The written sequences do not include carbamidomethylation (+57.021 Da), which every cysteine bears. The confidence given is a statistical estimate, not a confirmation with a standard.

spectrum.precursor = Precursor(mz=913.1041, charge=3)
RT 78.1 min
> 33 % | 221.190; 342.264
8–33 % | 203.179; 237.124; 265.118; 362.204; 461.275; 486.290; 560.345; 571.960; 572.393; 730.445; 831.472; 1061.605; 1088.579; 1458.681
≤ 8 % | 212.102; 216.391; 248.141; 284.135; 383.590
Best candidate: TYVDCFCQFINNGGPSFGIVVSQK
Confidence: 90%
Modified residues: only the fixed ones | Elemental formula: C122H181N31O37S2 | Monoisotopic mass: 2736.2676 Da | Explained intensity: 34% | Bond coverage: 6 of 23 | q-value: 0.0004 | Neutral mass: 2736.290 Da | Stretches of unproven order: T1-Y2, V3-G14, P15-F17, G18-I19, S22-K24
Identified fragments: 212.10 (internal GGP) | 237.12 (a2) | 265.12 (b2) | 362.20 (y3) | 461.28 (y4) | 560.35 (y5) | 730.45 (y7) | 1061.61 (y10)

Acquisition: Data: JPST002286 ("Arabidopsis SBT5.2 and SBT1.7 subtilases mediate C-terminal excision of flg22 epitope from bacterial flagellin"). The sample: organism: Arabidopsis thaliana; strain: Columbia; material: submerged culture medium; genotype: wild type; medium: B5 liquid medium with 1% sucrose; extract: Lys-C/trypsin digest. The proteins underwent trypsin digestion. The fragmentation method was HCD, and the measurements were made on Q Exactive.